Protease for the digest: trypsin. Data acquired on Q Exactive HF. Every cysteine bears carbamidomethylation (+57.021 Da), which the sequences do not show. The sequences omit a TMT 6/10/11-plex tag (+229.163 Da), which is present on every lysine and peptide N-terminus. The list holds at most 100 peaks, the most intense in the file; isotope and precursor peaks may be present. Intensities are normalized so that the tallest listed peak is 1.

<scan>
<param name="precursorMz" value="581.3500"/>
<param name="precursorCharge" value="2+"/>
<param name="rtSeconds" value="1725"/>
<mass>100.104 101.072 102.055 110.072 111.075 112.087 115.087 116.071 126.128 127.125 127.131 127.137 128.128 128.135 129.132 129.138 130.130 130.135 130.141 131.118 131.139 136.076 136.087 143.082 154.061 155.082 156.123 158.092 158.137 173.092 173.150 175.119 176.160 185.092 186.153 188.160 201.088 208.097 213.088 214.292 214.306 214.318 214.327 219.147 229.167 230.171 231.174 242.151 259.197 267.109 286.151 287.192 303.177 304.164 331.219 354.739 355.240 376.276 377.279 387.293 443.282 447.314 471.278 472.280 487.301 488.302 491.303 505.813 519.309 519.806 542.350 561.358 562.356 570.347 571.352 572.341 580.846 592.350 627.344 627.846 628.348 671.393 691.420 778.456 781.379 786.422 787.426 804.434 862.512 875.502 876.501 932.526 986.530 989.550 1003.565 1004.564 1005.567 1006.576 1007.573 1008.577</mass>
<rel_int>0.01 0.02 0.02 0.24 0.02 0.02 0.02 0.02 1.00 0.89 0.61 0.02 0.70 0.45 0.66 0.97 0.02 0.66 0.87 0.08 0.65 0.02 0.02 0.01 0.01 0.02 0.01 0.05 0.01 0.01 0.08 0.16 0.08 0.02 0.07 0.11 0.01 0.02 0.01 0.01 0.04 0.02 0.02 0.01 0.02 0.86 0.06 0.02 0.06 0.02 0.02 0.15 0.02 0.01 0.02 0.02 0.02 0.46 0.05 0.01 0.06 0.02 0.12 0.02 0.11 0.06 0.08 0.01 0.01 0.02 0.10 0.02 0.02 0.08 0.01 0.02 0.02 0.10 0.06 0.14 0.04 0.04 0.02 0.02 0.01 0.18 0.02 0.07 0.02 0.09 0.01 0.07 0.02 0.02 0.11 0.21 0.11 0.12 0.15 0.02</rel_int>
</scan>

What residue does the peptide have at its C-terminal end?
That is lysine (K).

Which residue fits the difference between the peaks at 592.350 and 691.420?
The peaks are 99.070 apart, matching valine (V) with residue mass 99.068.

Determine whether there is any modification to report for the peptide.
Modifications to report: none.

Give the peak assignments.
376.276: y1 +K
491.303: y2 +D
592.350: y3 +T
691.420: y4 +V
778.456: y5 +S
875.502: y6 +P
287.192: b1 +G
471.278: b3 +PS
570.347: b4 +V
671.393: b5 +T
786.422: b6 +D
259.197: a1
443.282: a3
542.350: a4
572.341: p-H2O 2+
230.171: whole tag
126.128: reporter ion
127.125: reporter ion
127.131: reporter ion
127.137: reporter ion
128.128: reporter ion
128.135: reporter ion
129.132: reporter ion
129.138: reporter ion
130.130: reporter ion
130.135: reporter ion
130.141: reporter ion
131.139: reporter ion
231.174: whole tag M+1
377.279: y1 M+1
472.280: b3 M+1
571.352: b4 M+1
787.426: b6 M+1
876.501: y6 M+1

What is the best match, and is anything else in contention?
GPSVTDK
Chance of being right: 99%

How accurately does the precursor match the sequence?
The error is +4.1 ppm, given a calculated m/z of 581.3476.

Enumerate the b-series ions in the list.
b1, b3, b4, b5 and b6.

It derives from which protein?
Peptidyl-prolyl cis-trans isomerase C (Ppic, P30412), residues 33 to 39.